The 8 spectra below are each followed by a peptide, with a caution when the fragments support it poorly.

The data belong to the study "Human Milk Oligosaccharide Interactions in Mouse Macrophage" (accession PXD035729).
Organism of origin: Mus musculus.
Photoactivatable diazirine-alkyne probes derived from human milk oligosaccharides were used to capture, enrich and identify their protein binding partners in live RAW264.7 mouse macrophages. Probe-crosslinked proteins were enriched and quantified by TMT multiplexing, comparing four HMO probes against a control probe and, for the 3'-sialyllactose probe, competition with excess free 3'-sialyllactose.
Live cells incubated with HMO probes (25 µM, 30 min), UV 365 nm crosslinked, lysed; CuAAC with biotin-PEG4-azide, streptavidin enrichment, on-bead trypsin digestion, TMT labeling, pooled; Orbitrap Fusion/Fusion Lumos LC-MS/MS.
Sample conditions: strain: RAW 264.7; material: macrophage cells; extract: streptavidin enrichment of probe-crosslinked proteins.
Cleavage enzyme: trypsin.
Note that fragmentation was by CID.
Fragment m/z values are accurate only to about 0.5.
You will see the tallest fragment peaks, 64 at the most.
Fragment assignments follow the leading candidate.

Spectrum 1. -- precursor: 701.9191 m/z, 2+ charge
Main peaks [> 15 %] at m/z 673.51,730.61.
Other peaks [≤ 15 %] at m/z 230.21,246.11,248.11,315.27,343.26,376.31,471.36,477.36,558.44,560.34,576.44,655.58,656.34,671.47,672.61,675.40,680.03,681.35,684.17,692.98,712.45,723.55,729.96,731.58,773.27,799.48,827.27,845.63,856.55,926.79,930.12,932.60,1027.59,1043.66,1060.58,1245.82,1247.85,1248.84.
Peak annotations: -
Peptide matches: unidentified
Measured neutral mass: 1401.824 Da

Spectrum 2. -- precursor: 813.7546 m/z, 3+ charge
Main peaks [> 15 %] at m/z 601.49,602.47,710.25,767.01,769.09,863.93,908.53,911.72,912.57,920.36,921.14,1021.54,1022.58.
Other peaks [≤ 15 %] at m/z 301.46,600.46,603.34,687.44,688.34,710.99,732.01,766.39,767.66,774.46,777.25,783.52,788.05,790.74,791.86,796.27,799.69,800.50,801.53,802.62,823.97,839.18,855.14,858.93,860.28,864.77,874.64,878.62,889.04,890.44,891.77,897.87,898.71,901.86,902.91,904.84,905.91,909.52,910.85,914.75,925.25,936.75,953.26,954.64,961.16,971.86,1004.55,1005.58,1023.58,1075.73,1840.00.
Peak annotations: 601.49 = y3 +PQK(tmt), 301.46 = y3^2+, 710.25 = y10^2+, 766.39 = y11^2+ +I, 904.84 = y13^2+ +YI, 908.53 = b8, 1021.54 = b9 +I, 920.36 = b16^2+, 777.25 = b7-18, 890.44 = b8-18, 1004.55 = b9-17, 602.47 = y3 13C
Peptide matches:
1) TTEDGQYIIPDEVYTIPQK(tmt) (tentative)
Measured neutral mass: 2438.242 Da

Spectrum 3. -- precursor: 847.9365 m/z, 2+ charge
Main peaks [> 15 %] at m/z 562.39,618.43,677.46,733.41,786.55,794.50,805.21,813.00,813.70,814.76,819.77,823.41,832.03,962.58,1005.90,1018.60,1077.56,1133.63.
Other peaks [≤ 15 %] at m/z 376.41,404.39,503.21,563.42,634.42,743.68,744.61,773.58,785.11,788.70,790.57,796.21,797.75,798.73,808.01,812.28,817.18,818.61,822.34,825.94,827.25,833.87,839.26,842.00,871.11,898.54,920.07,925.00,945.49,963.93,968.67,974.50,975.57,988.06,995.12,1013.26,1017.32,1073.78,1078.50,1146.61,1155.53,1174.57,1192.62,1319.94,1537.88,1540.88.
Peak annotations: 376.41 = y1 +K(tmt), 562.39 = y2 +W, 677.46 = y3 +D, 962.58 = y6 +IGD, 1077.56 = y7 +D, 1192.62 = y8 +N(deam), 404.39 = b2 +(tmt)-SS, 618.43 = b4 +VN(deam), 733.41 = b5 +D, 1018.60 = b8 +IGD, 1133.63 = b9 +D, 945.49 = y6-17, 1174.57 = y8-18, 563.42 = y2 13C, 1078.50 = y7 13C
Peptide matches:
1) (tmt)-SSVN(deam)DIGDDWK(tmt) (confident)
Molecular formula: C68[13C]8H117N15[15N]2O26 | Mass error: +1.2 ppm | Matched intensity: 39% | Backbone bonds with an ion: 7 of 10 | Species: Gallus gallus | Measured neutral mass: 1693.858 Da

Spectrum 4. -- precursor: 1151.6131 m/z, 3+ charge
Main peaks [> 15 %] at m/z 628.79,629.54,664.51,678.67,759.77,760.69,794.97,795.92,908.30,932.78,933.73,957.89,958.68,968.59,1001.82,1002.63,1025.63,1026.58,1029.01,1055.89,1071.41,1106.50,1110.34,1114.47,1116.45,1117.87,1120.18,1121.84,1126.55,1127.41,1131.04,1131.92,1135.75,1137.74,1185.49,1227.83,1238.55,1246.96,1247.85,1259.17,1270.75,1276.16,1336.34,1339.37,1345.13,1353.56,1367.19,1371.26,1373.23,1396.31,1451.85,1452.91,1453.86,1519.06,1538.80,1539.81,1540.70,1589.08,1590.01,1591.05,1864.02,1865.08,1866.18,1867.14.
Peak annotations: 1025.63 = y7, 1451.85 = y11, 1538.80 = y12 +S, 1864.02 = y15 +PEV, 932.78 = y15^2+, 628.79 = b7^2+, 678.67 = b8^2+ +V, 1519.06 = b9 +Y, 759.77 = b9^2+, 1590.01 = b10 +A, 795.92 = b10^2+, 957.89 = b13^2+ +PEV, 1001.82 = b14^2+ +S, 1114.47 = b16^2+ +PE, 1345.13 = b20^2+, 1591.05 = b10 13C
Peptide matches:
1) (tmt)-K(tmt)LGPC(cam)LQ(deam)VYAPEVSPESIMEC(cam)ATGK(tmt) (doubtful)
2) (tmt)-K(tmt)LGPC(cam)LQVYAPEVSPESIMEC(cam)ATGK(tmt) at M+1 (doubtful)
Either deamidation, or the instrument picked a heavier isotope.
Measured neutral mass: 3451.817 Da

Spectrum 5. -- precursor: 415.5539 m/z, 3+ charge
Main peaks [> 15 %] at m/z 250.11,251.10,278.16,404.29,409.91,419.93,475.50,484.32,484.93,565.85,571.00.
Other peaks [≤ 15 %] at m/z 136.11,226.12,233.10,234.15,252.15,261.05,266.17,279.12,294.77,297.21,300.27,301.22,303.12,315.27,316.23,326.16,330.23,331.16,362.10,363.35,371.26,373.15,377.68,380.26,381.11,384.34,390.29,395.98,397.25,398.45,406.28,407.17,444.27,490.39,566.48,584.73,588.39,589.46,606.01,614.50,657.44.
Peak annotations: 588.39 = y3 +PDK(tmt), 294.77 = y3^2+, 363.35 = y4^2+ +H, 419.93 = y5^2+ +L, 484.32 = y6^2+ +E, 565.85 = y7^2+ +Y, 278.16 = b2 +NY, 407.17 = b3 +E, 475.50 = y6-18^2+, 390.29 = b3-17, 250.11 = a2, 377.68 = b6^2+ or y7^3+, 409.91 = precursor-18^3+, 136.11 = Imm-Y, 589.46 = y3 13C
Peptide matches:
1) NYELHPDK(tmt) (confident)
Molecular formula: C53[13C]4H86N13[15N]O17 | Mass error: -0.1 ppm | Matched intensity: 52% | Backbone bonds with an ion: 5 of 7 | Measured neutral mass: 1243.640 Da

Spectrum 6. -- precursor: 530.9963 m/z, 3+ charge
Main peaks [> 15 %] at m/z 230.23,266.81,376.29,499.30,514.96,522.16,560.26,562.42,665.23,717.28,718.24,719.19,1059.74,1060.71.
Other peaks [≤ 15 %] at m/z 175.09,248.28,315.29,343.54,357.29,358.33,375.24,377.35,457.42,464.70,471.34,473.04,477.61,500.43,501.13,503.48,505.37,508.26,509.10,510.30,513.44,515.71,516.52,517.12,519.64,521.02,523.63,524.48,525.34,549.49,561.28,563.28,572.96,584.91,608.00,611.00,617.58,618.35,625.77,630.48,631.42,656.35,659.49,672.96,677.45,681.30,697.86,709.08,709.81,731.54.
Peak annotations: 376.29 = y1 +K(tmt), 266.81 = y3^2+ +GV, 523.63 = y8^2+, 608.00 = b10^2+, 358.33 = y1-18, 514.96 = y8-18^2+, 521.02 = b8-18^2+, 457.42 = b2 or y2-18, 377.35 = y1 13C
Peptide matches:
1) (tmt)-VQSTVTVNGVK(tmt) at M+1 (doubtful)
2) (tmt)-VQSTVTVN(deam)GVK(tmt) (doubtful)
3) (tmt)-QIFLGGVDK(tmt)R (doubtful)
Measured neutral mass: 1589.967 Da (M+1 peak)

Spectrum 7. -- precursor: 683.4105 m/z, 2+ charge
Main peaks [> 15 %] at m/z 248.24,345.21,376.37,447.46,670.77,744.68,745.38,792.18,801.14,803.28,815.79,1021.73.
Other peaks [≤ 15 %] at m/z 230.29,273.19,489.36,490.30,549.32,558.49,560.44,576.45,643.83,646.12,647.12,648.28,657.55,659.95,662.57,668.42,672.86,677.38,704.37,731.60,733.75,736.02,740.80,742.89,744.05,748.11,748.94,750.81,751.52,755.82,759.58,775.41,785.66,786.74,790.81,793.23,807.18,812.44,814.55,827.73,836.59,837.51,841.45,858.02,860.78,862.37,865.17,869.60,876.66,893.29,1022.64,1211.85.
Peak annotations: 376.37 = y1 +K(tmt), 489.36 = y2 +L, 576.45 = y3 +S, 704.37 = y4 +Q, 1021.73 = y7 +GFI, 345.21 = b1 +(tmt)-N(deam), 549.32 = b3 +GF, 662.57 = b4 +I, 558.49 = y3-18, 1022.64 = y7 13C
Peptide matches:
1) (tmt)-N(deam)GFIQSLK(tmt) (confident)
Molecular formula: C57[13C]8H106N12[15N]2O17 | Mass error: -0.4 ppm | Matched intensity: 31% | Backbone bonds with an ion: 6 of 7 | Species: Staphylococcus aureus | Measured neutral mass: 1364.806 Da

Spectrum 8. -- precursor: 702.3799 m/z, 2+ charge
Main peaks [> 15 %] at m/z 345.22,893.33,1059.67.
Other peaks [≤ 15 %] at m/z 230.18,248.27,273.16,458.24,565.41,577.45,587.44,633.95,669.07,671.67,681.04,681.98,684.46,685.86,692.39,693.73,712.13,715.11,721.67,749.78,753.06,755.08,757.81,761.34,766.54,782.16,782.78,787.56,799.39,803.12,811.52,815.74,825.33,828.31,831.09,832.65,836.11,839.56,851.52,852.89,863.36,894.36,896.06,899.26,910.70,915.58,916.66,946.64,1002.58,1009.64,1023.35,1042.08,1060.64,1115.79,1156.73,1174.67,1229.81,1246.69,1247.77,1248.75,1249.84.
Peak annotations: 565.41 = y4, 799.39 = y6 +SF, 946.64 = y7 +F, 1059.67 = y8 +I, 345.22 = b1 +(tmt)-N(deam), 458.24 = b2 +I, 692.39 = b4 +FS, 839.56 = b5 +F, 1002.58 = b6 +Y, 1115.79 = b7 +L, 1229.81 = b8 +N, 587.44 = b3-18, 577.45 = a3, 1060.64 = y8 13C
Peptide matches:
1) (tmt)-N(deam)IFSFYLNR (confident)
Molecular formula: C64[13C]4H99N14[15N]O17 | Mass error: +0.3 ppm | Matched intensity: 43% | Backbone bonds with an ion: 8 of 8 | Measured neutral mass: 1402.745 Da